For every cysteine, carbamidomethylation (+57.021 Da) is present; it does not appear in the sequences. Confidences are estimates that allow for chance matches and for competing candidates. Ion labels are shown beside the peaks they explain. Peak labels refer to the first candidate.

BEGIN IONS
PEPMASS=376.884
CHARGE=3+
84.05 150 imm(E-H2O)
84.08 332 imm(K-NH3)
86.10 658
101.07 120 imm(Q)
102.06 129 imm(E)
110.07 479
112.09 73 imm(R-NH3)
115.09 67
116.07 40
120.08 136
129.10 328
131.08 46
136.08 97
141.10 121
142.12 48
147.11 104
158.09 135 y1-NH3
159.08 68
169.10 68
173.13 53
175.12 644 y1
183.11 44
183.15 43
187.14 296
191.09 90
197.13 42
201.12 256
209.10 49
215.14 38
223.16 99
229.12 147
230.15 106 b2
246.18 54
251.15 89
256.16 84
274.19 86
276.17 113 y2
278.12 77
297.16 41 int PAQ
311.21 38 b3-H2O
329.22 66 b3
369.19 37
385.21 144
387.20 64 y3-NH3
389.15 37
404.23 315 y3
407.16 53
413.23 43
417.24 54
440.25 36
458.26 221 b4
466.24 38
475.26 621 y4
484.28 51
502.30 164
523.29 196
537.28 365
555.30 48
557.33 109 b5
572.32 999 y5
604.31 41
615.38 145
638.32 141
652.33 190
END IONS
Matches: {"TKVEVPAQTR": "99%"}
Backbone bonds with an ion: 8 of 9
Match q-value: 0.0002
Protein's organism: Streptomyces rimosus
Measured neutral mass: 1127.630 Da

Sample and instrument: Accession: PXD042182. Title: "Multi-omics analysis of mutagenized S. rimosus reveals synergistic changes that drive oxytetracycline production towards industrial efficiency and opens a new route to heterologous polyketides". Source organism: Streptomyces rimosus subsp. rimosus. Multi-omics comparison of wild-type Streptomyces rimosus with a classical-mutagenesis oxytetracycline hyperproducer, and a derivative in which the oxytetracycline cluster was deleted, grown in mannitol minimal medium. Label-free proteomes were taken during the oxytetracycline production phase (24 h) in biological triplicates. The runs here are MaxQuant peak-list partitions that each contain spectra from all samples. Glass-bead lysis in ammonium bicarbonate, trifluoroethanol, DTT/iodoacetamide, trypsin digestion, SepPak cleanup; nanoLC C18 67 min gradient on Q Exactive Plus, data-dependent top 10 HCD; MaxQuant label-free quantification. Sample details: material: cells. Digestion of the proteins employed trypsin. Processing: isotope clusters collapsed and converted to charge 1; other peaks left as measured.